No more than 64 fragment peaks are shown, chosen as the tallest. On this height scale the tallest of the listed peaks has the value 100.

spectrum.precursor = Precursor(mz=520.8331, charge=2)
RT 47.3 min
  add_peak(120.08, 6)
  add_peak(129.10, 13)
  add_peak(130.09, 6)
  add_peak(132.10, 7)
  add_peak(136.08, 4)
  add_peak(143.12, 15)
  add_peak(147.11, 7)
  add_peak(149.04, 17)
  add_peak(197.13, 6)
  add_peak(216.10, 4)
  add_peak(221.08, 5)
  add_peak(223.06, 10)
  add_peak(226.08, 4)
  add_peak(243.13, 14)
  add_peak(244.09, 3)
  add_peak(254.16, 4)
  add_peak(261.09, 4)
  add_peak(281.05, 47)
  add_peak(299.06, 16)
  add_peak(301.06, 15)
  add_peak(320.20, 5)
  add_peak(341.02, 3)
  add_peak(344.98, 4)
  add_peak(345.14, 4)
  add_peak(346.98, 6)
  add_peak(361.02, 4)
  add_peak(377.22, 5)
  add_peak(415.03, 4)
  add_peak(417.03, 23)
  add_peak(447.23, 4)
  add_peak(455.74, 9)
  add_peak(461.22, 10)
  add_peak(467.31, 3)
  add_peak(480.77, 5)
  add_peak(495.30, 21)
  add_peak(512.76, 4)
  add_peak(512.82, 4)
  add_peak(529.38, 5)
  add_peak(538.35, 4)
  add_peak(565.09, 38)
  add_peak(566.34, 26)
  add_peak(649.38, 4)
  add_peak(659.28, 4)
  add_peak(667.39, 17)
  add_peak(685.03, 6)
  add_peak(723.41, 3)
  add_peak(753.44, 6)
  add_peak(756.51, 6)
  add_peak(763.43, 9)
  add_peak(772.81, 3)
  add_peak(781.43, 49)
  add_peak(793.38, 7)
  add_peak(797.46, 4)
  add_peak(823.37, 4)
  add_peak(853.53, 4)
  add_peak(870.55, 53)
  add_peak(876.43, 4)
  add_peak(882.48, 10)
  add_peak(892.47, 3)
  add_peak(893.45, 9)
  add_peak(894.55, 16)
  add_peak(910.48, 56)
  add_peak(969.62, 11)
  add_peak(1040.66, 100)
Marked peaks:
147.11 → y1
529.38 → y4
756.51 → y6
870.55 → y7
969.62 → y8
894.55 → b8
129.10 → y1-H2O
130.09 → y1-NH3
853.53 → y7-NH3
143.12 → a2
1040.66 → p
Call: AVNNIRLIK, probability 99%
Chemical formula: C46H85N15O12 | Theoretical neutral mass: 1039.6502 Da | Bond coverage: 5 of 8 | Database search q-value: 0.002 | Protein's organism: Homo sapiens | Neutral mass: 1039.652 Da

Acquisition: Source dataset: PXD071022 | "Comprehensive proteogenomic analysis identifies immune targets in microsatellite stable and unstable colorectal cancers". In terms of species, the sample is from Homo sapiens. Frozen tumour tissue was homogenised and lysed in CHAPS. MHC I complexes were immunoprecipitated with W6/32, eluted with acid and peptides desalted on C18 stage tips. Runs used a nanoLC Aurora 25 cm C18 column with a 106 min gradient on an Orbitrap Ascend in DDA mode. Sample conditions: material: primary tumor tissue (colon); clinical group: gastrointestinal stromal tumor; extract: HLA class I peptides (W6/32 immunoprecipitation). These are peptides measured without any protease digest. Data were collected on Orbitrap Ascend.